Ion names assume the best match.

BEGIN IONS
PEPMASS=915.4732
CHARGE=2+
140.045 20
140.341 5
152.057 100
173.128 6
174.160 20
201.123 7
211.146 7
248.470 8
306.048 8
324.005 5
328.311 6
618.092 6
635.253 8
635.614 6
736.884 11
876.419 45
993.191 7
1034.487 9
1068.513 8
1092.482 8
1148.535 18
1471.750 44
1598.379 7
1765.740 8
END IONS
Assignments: y(8) 876.419; y(10) 1034.487; y(11) 1148.535; b(2) 201.123; b(15) 1471.750; a(2) 173.128
Best hit: TVGTPLINSAPTGDFSPR, 90%
Calculated mass: 1828.9319 Da
Precursor error: -0.0 ppm
Bond coverage: 5 of 17
Species: Caenorhabditis elegans
Stretches of unproven order: T1-V2, G3-I7, S9-A10, P11-F15, S16-R18

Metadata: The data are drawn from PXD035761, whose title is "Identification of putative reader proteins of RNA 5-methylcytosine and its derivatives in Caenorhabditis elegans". Organism of origin: Caenorhabditis elegans. Experimental condition: material: whole worm lysate, RNA bait pulldown; time: gravid adult; medium: NGM plates with E. coli HB101. Peptides were produced with trypsin as the protease. MS used: Q Exactive. Charge deconvolution was applied to those fragments whose charge was readable.